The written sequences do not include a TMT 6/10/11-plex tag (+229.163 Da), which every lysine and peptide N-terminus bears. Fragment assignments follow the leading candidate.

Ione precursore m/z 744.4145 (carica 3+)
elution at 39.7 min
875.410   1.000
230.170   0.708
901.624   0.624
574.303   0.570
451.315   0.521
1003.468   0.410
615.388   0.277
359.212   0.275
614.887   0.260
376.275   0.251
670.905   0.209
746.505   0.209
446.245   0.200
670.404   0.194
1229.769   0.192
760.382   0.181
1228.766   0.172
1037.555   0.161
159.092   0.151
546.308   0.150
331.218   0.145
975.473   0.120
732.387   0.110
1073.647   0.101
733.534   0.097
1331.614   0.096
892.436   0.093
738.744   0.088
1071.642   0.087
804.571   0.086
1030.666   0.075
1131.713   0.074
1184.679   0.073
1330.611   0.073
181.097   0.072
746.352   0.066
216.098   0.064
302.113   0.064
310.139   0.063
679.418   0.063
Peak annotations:
y1	376.275
y2	733.534
y3	804.571
y4	901.624
y4(2+)	451.315
y5	1030.666
y6	1131.713
y7	1228.766
y7(2+)	614.887
b1	359.212
b2	446.245
b3	574.303
b4	760.382
b5	875.410
b6	1003.468
b9	1330.611
y8-17(2+)	670.404
a1	331.218
a3	546.308
a4	732.387
a6	975.473
p-17(3+)	738.744
internal-SQ	216.098
internal-WD	302.113
W immonium	159.092
intact tag	230.170
y7(2+)+i	615.388
y8-17(2+)+i	670.905
y7+i	1229.769
b9+i	1331.614
Proposed sequence: ESQWDQPTEPAKK
Confidence in the match: firm
Formula: C91[13C]12H162N21[15N]3O30 | Calculated monoisotopic mass: 2230.2202 Da | Precursor error: +0.6 ppm | Share of listed intensity explained: 88% | Cleavages seen: 12 of 12 | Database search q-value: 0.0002 | Source protein: Putative peptidyl-prolyl cis-trans isomerase dodo (dod, P54353) | Precursor neutral mass: 2230.222 Da | Order not fixed by the main ion series: none

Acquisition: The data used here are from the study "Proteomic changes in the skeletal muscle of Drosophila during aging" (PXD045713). Sample origin: Drosophila melanogaster. Sample conditions: run type: fraction series; strain: w1118; material: thorax (skeletal muscle), male; mixed conditions: age 1 week and 8 weeks; fraction: 9. Digestion protease: trypsin. Spectra were acquired by HCD fragmentation; the instrument was Orbitrap Fusion.